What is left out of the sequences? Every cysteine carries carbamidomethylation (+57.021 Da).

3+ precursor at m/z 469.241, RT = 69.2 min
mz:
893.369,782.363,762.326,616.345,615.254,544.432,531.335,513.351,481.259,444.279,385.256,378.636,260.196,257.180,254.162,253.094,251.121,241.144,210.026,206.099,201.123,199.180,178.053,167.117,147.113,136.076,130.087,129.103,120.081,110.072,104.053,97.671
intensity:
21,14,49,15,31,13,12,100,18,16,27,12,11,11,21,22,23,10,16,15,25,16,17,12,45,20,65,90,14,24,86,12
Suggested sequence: MFMRPDDPRLK
ID confidence: probable
Also possible: -
Chemical formula: C61H100N18O16S2; Calculated monoisotopic mass: 1404.7006 Da; Bonds covered: 3 of 10; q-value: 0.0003; Taxon: Leishmania tarentolae; Measured neutral mass: 1404.701 Da
Peak assignments: 513.351: y4, 129.103: y1-H2O, 104.053: imm. M, 130.087: y1-NH3, 147.113: y1, 251.121: a2, 893.369: b7, 254.162: internal RP, 120.081: imm. F, 260.196: y2, 257.180: y4^2

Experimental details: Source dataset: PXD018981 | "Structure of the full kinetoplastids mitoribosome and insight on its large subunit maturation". The study covers Leishmania tarentolae and Trypanosoma cruzi cruzi. The protease here was trypsin. Tandem mass spectra were obtained on Q Exactive.